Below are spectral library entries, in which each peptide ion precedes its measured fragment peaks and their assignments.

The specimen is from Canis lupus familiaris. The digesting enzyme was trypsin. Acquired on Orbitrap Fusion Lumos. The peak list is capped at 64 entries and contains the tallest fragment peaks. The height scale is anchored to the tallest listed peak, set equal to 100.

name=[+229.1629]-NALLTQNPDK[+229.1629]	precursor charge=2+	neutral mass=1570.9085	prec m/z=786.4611
Peak ProductMz int Ion
1 147.959 9
2 147.968 16
3 147.978 18
4 147.987 9
5 148.001 9
6 173.150 7
7 175.119 16
8 199.071 6
9 221.535 6
10 230.171 100 tag ion
11 316.218 7 a1
12 344.214 38 b1
13 365.205 8
14 376.277 99 y1
15 387.256 16 a2
16 409.728 10
17 415.251 60 b2
18 418.251 17
19 447.111 6
20 458.283 15
21 500.283 8
22 500.341 10 a3
23 528.337 69 b3
24 531.337 33
25 574.379 83
26 588.358 74 y3
27 601.333 9
28 613.426 9 a4
29 614.369 7
30 632.382 7
31 641.422 46 b4
32 685.376 7 y4-17
33 702.402 30 y4
34 722.441 15
35 742.471 18 b5
36 747.413 72
37 759.500 6
38 777.469 7 precursor-18(2+)
39 777.953 15 precursor-17(2+)
40 813.421 24
41 818.450 18
42 830.463 12 y5
43 835.475 8
44 842.534 8 a6
45 870.527 9 b6
46 893.481 6
47 928.437 9
48 931.510 34 y6
49 946.511 21
50 984.574 27 b7
51 1044.596 27 y7
52 1114.538 11
53 1154.509 8
54 1157.681 10 y8
55 1170.540 11
56 1196.647 13 b9
57 1228.717 9 y9
58 1229.562 7
59 1284.629 8
60 1353.743 9
61 1400.771 7
62 1414.811 8
63 1416.805 14
64 1507.885 16
$$$$
Assignment confidence: 99%

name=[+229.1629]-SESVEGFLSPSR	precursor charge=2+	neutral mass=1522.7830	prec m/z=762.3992
Peak ProductMz int Ion
1 107.398 7
2 109.397 7
3 113.587 7
4 119.462 7
5 120.080 13 imm(F)
6 136.075 10
7 141.497 8
8 147.940 19
9 147.954 20
10 147.963 22
11 147.972 52
12 147.981 21
13 147.991 12
14 148.000 10
15 148.128 9
16 161.938 9
17 173.149 14
18 175.011 11
19 175.118 35 y1
20 186.226 10
21 194.703 11
22 226.568 10
23 230.169 100 tag ion
24 248.180 13
25 281.021 12
26 317.202 19 b1
27 329.892 13
28 342.177 21 y3-17
29 376.275 23
30 410.463 14
31 418.250 23 a2
32 446.240 19 b2
33 457.031 13
34 533.277 23 b3
35 542.606 14
36 604.341 12
37 632.344 26 b4
38 671.649 13
39 732.386 12
40 753.398 33 precursor-18(2+)
41 818.407 34 b6
42 906.920 12
43 937.483 27 a7
44 965.478 34 b7
45 1078.551 47 b8
46 1165.605 15 b9
47 1194.647 14
48 1207.593 14 y11
49 1294.631 26
50 1351.646 21
51 1366.658 35
52 1368.677 58
$$$$
Assignment confidence: 99%

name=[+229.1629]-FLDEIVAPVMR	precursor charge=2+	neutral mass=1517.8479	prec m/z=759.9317
Peak ProductMz int Ion
1 102.276 7
2 108.986 8
3 110.201 7
4 111.732 8
5 138.304 10
6 168.581 12
7 169.133 13 int PV-28
8 174.069 14
9 175.118 60 y1
10 176.159 10
11 188.159 15
12 197.129 17 int PV
13 229.117 11 int LD
14 230.169 100 tag ion
15 234.091 13
16 246.126 15
17 272.958 12
18 289.133 26 y2-17
19 328.167 15 int PVM
20 341.162 14
21 349.242 27 a1
22 377.238 47 b1
23 477.111 15
24 485.253 42 y4-17
25 502.279 38 y4
26 573.317 25 y5
27 605.348 57 b3
28 605.726 16
29 672.385 24 y6
30 718.220 13
31 734.391 72 b4
32 785.471 39 y7
33 819.480 14 a5
34 847.475 50 b5
35 914.512 39 y8
36 946.545 21 b6
37 958.040 13
38 1017.584 32 b7
39 1030.544 32
40 1142.621 29 y10
41 1204.169 18
42 1290.689 31
43 1344.712 22
44 1361.731 88
45 1364.736 32
$$$$
Assignment confidence: 99%

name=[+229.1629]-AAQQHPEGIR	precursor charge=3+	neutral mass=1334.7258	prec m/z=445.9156
Peak ProductMz int Ion
1 100.648 2
2 101.071 12 imm(Q)
3 108.483 2
4 110.071 84 imm(H)
5 116.070 4
6 136.076 3
7 143.118 3 int GI-28
8 158.092 10 y1-17
9 163.955 3
10 167.116 4
11 169.616 3
12 171.112 4 int GI
13 173.149 6
14 175.119 30 y1
15 176.081 3
16 178.583 4
17 199.107 16 int PE-28
18 221.103 9
19 227.102 13 int PE
20 230.170 38 tag ion
21 247.196 5
22 250.655 6
23 271.176 7 y2-17
24 273.212 12 a1
25 284.124 25 int PEG
26 301.207 28 b1
27 328.199 7 y3-17
28 344.249 13 a2
29 345.224 36 y3
30 360.029 6
31 360.705 5
32 369.214 18
33 372.244 53 b2
34 376.276 12
35 386.266 4
36 389.271 25
37 397.208 8 int PEGI
38 404.137 5
39 456.257 6 y4-18
40 472.309 23 a3
41 474.267 21 y4
42 500.303 74 b3
43 517.329 25
44 518.274 4 y9(2+)
45 534.308 5
46 554.291 12 y5-17
47 571.321 100 y5
48 571.550 4
49 600.366 18 a4
50 628.362 47 b4
51 662.405 7
52 708.373 4 y6
53 733.444 10
54 734.441 21
55 736.451 17
56 951.972 4
$$$$
Assignment confidence: 99%

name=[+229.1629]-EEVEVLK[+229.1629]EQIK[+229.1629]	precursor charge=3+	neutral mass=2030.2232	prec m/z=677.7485
Peak ProductMz int Ion
1 101.674 4
2 102.645 4
3 107.410 4
4 110.071 7
5 124.432 6
6 133.000 5
7 134.810 5
8 144.287 5
9 147.973 100
10 170.594 6
11 173.150 16
12 176.859 6
13 179.075 7
14 230.170 71 tag ion
15 248.180 7
16 300.572 7
17 331.218 10 a1
18 359.213 16 b1
19 376.276 42 y1
20 421.850 7
21 448.139 8
22 460.262 11 a2
23 488.257 17 b2
24 489.358 17 y2
25 587.324 11 b3
26 617.418 9 y3
27 643.392 11 b7(2+)
28 645.855 9
29 658.941 8
30 668.409 9
31 688.366 9
32 707.912 10 b8(2+)
33 716.367 17 b4
34 722.956 10 y8(2+)
35 746.468 9 y4
36 815.437 12 b5
37 820.782 8
38 828.496 11
39 837.495 9
40 901.536 9
41 902.043 25
42 930.553 22
43 938.055 12
44 1207.889 8
45 1354.794 12
46 1467.326 9
47 1542.879 8 b9
48 1722.000 14
49 1798.993 11
50 1876.115 79
$$$$
Assignment confidence: 99%

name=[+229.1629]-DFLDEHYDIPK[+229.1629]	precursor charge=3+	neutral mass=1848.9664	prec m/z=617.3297
Peak ProductMz int Ion
1 110.071 34 imm(H)
2 120.081 4 imm(F)
3 133.925 2
4 136.076 6 imm(Y)
5 159.909 2
6 165.968 2
7 175.120 2
8 188.160 2
9 213.087 3
10 221.103 5
11 227.504 2
12 230.170 21 tag ion
13 233.165 9 int FL-28
14 237.168 2 y2(2+)
15 240.324 2
16 248.181 3
17 249.098 6 int EH-18
18 259.080 2
19 261.160 5 int FL
20 263.915 2
21 267.109 8 int EH
22 288.203 4
23 301.128 2 int HY
24 309.785 2
25 316.200 2
26 345.198 8 b1
27 376.276 28 y1
28 401.814 2
29 416.157 5 int HYD
30 464.270 5 a2
31 470.737 2
32 472.329 2
33 473.329 100 y2
34 473.369 3
35 478.863 3
36 479.746 9
37 492.266 6 b2
38 492.335 3
39 527.187 5
40 545.200 4 int DEHY
41 575.278 4 b7(2+)
42 586.413 19 y3
43 605.351 8 b3
44 623.782 5 b8-18(2+)
45 648.398 3
46 701.441 12 y4
47 719.376 3
48 720.377 59 b4
49 732.389 5
50 764.612 2
51 789.735 3
52 821.426 13 a5
53 848.422 4
54 849.420 75 b5
55 855.729 3
56 860.450 11
57 864.503 13 y5
58 889.263 2
59 958.473 3
60 973.533 8
61 986.480 25 b6
62 998.957 2
63 1264.570 42 b8
64 1267.023 2
$$$$
Assignment confidence: 99%